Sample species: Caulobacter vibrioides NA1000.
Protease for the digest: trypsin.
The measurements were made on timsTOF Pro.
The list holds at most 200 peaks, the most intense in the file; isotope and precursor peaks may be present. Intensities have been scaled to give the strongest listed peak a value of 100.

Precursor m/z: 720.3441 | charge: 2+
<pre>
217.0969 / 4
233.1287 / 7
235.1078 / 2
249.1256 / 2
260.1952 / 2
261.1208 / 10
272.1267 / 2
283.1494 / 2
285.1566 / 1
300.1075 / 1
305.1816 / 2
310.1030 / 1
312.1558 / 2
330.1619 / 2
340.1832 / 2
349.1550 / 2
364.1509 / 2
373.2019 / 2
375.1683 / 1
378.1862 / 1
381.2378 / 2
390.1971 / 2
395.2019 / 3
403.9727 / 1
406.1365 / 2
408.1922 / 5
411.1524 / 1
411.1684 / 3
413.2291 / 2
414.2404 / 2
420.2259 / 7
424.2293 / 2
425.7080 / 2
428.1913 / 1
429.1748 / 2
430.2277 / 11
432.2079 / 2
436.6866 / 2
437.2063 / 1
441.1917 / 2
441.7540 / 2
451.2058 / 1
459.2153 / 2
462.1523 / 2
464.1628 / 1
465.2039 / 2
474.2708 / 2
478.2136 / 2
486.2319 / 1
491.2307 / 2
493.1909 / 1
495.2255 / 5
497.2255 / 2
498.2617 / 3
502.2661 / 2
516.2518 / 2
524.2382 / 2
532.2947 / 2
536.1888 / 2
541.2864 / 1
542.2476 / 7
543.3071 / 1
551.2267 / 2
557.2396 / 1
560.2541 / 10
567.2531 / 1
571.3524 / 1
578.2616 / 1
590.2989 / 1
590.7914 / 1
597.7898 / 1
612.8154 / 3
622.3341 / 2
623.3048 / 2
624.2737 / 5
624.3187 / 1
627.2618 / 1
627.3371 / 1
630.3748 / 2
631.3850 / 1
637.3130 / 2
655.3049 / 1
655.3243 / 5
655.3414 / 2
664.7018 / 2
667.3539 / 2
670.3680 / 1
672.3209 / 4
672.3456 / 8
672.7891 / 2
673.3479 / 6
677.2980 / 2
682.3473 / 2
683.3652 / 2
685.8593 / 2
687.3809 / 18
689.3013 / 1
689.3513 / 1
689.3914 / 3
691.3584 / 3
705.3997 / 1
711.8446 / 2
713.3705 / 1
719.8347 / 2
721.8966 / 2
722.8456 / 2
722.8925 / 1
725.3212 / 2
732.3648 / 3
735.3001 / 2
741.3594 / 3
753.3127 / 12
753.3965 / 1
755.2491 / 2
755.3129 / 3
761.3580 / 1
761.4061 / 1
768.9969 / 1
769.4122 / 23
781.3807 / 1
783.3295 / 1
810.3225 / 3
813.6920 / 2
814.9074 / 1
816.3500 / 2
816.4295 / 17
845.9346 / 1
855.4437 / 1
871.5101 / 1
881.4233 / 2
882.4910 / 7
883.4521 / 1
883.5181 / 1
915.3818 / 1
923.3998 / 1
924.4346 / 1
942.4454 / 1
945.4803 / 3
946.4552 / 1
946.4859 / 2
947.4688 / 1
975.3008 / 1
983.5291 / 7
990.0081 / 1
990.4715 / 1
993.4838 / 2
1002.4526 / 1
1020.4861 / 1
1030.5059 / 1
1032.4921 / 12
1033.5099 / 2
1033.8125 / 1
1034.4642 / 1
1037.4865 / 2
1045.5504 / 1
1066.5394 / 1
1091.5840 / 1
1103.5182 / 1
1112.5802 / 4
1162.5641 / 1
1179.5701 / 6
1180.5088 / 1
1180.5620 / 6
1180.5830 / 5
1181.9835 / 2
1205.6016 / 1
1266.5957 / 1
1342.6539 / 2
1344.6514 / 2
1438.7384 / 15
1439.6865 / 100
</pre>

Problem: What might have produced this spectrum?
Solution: PYFSEEGPIC(+57.02)IK
Estimated confidence: firm

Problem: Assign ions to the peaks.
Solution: 233.1287 [a2], 260.1952 [y2], 261.1208 [b2], 364.1509 [int FSE], 408.1922 [b3], 420.2259 [y3], 493.1909 [int FSEE], 495.2255 [b4], 590.2989 [y10^2+], 624.2737 [b5], 630.3748 [y5], 670.3680 [y6-NH3], 687.3809 [y6], 711.8446 [precursor-NH3^2+], 735.3001 [b6-H2O], 753.3127 [b6], 810.3225 [b7], 816.4295 [y7], 945.4803 [y8], 946.4859 [y8 M+1], 1002.4526 [b9-H2O], 1020.4861 [b9], 1032.4921 [y9], 1162.5641 [y10-NH3], 1179.5701 [y10], 1180.5088 [b10], 1180.5830 [y10 M+1], 1342.6539 [y11], 1439.6865 [precursor]

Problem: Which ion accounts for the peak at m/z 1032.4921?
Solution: At m/z 1032.4921: y9, corresponding to the last 9 residues (SEEGPICIK), charge 1+.

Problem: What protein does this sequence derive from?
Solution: Acid phosphatase (CCNA_00363, A0A0H3C548), residues 130 to 141.

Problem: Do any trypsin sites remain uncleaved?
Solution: None.